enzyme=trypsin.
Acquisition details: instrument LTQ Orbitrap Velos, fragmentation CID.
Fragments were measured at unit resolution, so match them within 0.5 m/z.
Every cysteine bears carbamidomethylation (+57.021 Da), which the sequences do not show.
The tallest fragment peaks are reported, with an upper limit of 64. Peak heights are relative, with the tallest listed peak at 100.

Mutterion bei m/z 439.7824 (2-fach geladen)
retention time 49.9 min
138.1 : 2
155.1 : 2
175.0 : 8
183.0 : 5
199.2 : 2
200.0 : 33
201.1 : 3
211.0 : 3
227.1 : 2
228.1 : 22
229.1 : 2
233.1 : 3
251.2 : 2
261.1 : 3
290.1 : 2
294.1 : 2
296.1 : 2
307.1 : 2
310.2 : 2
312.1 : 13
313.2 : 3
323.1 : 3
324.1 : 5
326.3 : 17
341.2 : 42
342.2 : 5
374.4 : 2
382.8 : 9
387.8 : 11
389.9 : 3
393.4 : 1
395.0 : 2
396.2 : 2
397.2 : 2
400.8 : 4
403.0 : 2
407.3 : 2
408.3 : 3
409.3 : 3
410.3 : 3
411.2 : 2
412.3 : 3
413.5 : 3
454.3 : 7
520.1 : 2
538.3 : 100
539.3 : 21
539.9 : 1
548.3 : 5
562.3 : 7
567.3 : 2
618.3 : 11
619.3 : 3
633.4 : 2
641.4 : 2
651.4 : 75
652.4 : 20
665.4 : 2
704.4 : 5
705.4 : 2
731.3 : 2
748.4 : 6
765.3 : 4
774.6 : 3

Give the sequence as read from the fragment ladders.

The precursor sits at m/z 439.7824 with charge 2+, so the neutral mass is 877.550 Da.

y series, read from the C-terminus, beginning at water plus a proton (19.018):
y1 175.0: +156.0 = R
y2 312.1: +137.1 = H
y4 538.3: +226.2 = a gap that fits E + P, or L/I + L/I (order open)
y5 651.4: +113.1 = L/I
Going from the last y ion to the whole peptide (MH+): 227.2 = a gap that fits A + R, or K/Q + V, or L/I + N (order open)

Beginning at a proton (1.007), read the b ions from the N-terminus:
b2 228.1: +227.1 = a gap that fits A + R, or K/Q + V, or L/I + N (order open)
b3 341.2: +113.1 = L/I
b4 454.3: +113.1 = L/I
b5 567.3: +113.0 = L/I
b6 704.4: +137.1 = H
From the final b ion to the full peptide (MH+, water subtracted): 156.1 = R

Putting the steps together: <gap 227.1>LLLHR. This is not a full sequence. Read L as L or I.

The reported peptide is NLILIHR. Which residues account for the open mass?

- NL: calculated 227.127, observed 227.1
Its calculated mass is 877.550 Da, and the precursor gives 877.550.

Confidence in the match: confident, 99%
Peak identities:
| m/z | ion |
|---|---|
| 175.0 | y1 |
| 200.0 | a2 |
| 211.0 | b2-NH3 |
| 228.1 | b2 |
| 312.1 | y2 |
| 323.1 | b3-H2O |
| 324.1 | b3-NH3 |
| 326.3 | y5++ |
| 341.2 | b3 |
| 382.8 | y6++ |
| 454.3 | b4 |
| 538.3 | y4 |
| 539.3 | y4 M+1 |
| 567.3 | b5 |
| 651.4 | y5 |
| 652.4 | y5 M+1 |
| 704.4 | b6 |
| 705.4 | b6 M+1 |